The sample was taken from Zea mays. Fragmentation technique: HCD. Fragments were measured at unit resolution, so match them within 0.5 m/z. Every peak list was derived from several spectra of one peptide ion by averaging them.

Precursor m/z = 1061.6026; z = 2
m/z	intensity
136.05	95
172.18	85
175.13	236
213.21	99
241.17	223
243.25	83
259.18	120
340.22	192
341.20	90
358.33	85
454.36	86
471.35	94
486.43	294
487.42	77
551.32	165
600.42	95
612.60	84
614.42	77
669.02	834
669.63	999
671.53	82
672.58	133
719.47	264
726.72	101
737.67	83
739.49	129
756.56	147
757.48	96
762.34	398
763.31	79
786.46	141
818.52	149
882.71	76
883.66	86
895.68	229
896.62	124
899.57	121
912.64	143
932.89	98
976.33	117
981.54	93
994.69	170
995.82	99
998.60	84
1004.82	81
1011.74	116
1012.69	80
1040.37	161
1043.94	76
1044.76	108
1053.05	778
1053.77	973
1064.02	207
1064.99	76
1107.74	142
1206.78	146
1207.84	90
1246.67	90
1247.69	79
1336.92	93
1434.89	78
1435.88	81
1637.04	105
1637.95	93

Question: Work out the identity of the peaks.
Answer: 175.13 [y1 +R] | 486.43 [y4 +PLT] | 756.56 [y7 +GGR] | 912.64 [y9 +GV] | 1011.74 [y10 +V] | 612.60 [y12²⁺ +VI] | 1336.92 [y13 +I] | 669.02 [y13²⁺] | 726.72 [y14²⁺ +D] | 762.34 [y15²⁺ +A] | 932.89 [y18²⁺ +VLE] | 976.33 [y19²⁺ +S] | 1004.82 [y20²⁺ +G] | 172.18 [b2 +NG] | 259.18 [b3 +S] | 358.33 [b4 +V] | 471.35 [b5 +L] | 600.42 [b6 +E] | 671.53 [b7 +A] | 786.46 [b8 +D] | 899.57 [b9 +I] | 998.60 [b10 +V] | 1637.04 [b17] | 739.49 [y7-NH3] | 895.68 [y9-NH3] | 994.69 [y10-NH3] | 1107.74 [y11-NH3] | 1206.78 [y12-NH3] | 1434.89 [y14-NH3] | 241.17 [b3-H2O] | 340.22 [b4-H2O] | 454.36 [b5-NH3] | 882.71 [b9-NH3] | 981.54 [b10-NH3] | 1053.05 [precursor-H2O²⁺] | 487.42 [y4 isotope] | 896.62 [y9-NH3 isotope] | 995.82 [y10-NH3 isotope] | 1012.69 [y10 isotope] | 1207.84 [y12-NH3 isotope] | 1435.88 [y14-NH3 isotope] | 1637.95 [b17 isotope]

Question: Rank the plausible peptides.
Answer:
- NGSVLEADIVIVGVGGRPLTR: 0.99